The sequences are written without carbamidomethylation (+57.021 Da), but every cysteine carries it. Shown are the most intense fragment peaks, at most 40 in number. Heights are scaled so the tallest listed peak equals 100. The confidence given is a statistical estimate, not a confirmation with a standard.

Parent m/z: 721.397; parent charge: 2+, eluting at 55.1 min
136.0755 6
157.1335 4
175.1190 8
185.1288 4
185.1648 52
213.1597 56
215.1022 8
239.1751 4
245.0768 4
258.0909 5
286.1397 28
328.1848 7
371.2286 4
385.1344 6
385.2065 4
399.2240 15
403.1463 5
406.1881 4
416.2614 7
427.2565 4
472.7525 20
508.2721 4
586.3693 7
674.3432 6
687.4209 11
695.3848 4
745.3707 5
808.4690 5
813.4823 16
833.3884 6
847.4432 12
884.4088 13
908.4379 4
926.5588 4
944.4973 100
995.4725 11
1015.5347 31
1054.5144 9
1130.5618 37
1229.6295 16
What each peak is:
| m/z | ion |
|---|---|
| 175.1190 | y1 |
| 416.2614 | y4 |
| 586.3693 | y6 |
| 687.4209 | y7 |
| 847.4432 | y8 |
| 944.4973 | y9 |
| 472.7525 | y9++ |
| 1015.5347 | y10 |
| 508.2721 | y10++ |
| 1130.5618 | y11 |
| 1229.6295 | y12 |
| 213.1597 | b2 |
| 427.2565 | b4 |
| 185.1648 | a2 |
| 157.1335 | AL-CO internal |
| 185.1288 | AL internal |
| 215.1022 | VD internal |
| 258.0909 | PC internal |
| 286.1397 | VDA internal |
| 328.1848 | LVD internal |
| 399.2240 | LVDA internal |
Candidate: VLVDAPCTGLGALR, 99%
Monoisotopic mass: 1440.7759 Da
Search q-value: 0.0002
Protein: Putative methyltransferase Rv1407 (Rv1407, P9WGX3)
Protein's organism: Mycobacterium tuberculosis
Neutral mass: 1440.779 Da
Residues whose order the peaks leave open: V1-L2, G9-L10, G11-L13
Likely co-fragmented peptide: RPAEDTVDIGISYASHQFR (3+), giving y5 674.3432, y6 745.3707, b8 884.4088, y7 908.4379, y8 995.4725, b10 1054.5144

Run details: This one is from Mycobacterium tuberculosis TBR27. Enzyme: trypsin. MS used: Q Exactive.